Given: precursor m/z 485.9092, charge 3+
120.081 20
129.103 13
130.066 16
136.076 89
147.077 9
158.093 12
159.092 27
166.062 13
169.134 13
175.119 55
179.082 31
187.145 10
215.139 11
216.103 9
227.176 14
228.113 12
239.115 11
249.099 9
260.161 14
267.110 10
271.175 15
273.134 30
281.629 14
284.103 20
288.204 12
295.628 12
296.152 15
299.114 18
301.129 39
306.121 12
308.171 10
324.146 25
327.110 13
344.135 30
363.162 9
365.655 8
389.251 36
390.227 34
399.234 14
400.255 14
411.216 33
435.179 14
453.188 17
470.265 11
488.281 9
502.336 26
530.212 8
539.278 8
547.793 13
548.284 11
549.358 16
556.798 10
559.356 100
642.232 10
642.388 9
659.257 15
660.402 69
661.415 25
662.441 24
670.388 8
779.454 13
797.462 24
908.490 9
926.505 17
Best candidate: [Carbamyl]-YHWEHTGLTLR
P(correct): 90%
Modified residues: carbamylation on the N-terminus | Molecular formula: C66H94N20O18 | Monoisotopic mass: 1454.7055 Da | Precursor error: +0.2 ppm | Cleavages seen: 9 of 10 | Protein match: Apolipoprotein B-100 (APOB, P04114) | Protein's organism: Homo sapiens | Precursor neutral mass: 1454.706 Da | Order not shown by the fragments: Y1-H2
Explained peaks: imm Y (136.08), y1-17 (158.09), imm W (159.09), y1 (175.12), a1 (179.08), LT-28 internal (187.15), LT internal (215.14), HT internal (239.12), EH-18 internal (249.10), EH internal (267.11), y2-17 (271.18), y2 (288.20), HW-28 internal (296.15), HW internal (324.15), b2 (344.14), y3 (389.25), y7-18(2+) (390.23), y7(2+) (399.23), HWE-18 internal (435.18), HWE internal (453.19), y4 (502.34), b3 (530.21), y9-18(2+) (547.79), y9-17(2+) (548.28), y9(2+) (556.80), y5 (559.36), y6-18 (642.39), b4 (659.26), y6 (660.40), y7-18 (779.45), y7 (797.46), y8-18 (908.49), y8 (926.51)

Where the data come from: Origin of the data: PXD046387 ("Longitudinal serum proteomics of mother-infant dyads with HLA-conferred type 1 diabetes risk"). Species of origin: Homo sapiens. The peptides come from proteins digested with trypsin. Spectra from Q Exactive HF, fragmentation method HCD.